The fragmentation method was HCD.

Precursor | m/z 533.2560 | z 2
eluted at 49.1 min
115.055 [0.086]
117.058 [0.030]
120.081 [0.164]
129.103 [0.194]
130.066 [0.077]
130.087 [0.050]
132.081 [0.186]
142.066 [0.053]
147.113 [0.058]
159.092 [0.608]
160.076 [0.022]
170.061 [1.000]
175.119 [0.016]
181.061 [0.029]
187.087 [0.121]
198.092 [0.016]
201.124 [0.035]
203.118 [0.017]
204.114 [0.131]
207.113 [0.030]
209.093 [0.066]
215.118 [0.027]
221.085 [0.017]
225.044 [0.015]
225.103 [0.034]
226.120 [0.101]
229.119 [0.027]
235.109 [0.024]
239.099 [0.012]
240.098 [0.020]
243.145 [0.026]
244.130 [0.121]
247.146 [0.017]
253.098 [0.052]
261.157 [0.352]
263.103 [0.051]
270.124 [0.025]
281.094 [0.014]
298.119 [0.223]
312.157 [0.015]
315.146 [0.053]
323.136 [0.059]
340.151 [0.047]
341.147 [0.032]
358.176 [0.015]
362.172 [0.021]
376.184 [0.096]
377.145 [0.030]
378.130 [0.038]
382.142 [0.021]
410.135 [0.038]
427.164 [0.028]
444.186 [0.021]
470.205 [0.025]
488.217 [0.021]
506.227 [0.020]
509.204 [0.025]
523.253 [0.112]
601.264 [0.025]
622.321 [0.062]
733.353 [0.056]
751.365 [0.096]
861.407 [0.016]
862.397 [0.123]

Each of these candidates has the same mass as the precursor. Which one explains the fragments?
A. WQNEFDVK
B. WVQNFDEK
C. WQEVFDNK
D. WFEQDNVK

Result: C, WQEVFDNK. Matching b and y ions: 4 for A, 1 for B, 8 for C and 1 for D.

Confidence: confident, 99%
Matched peaks: y1+ = 147.113, y2+ = 261.157, y3+ = 376.184, y4+ = 523.253, y5+ = 622.321, y6+ = 751.365, b2+ = 315.146, b3+ = 444.186, y1-H2O+ = 129.103, y1-NH3+ = 130.087, y2-H2O+ = 243.145, y2-NH3+ = 244.130, y3-H2O+ = 358.176, y4-NH3+ = 506.227, y6-H2O+ = 733.353, y7-H2O+ = 861.407, y7-NH3+ = 862.397, b2-NH3+ = 298.119, b3-NH3+ = 427.164, int. EV-CO = 201.124, int. EV = 229.119, int. FD-CO = 235.109, int. VF = 247.146, int. FD = 263.103, int. VFD = 362.172, int. FDN = 377.145, F immonium = 120.081, W immonium = 159.092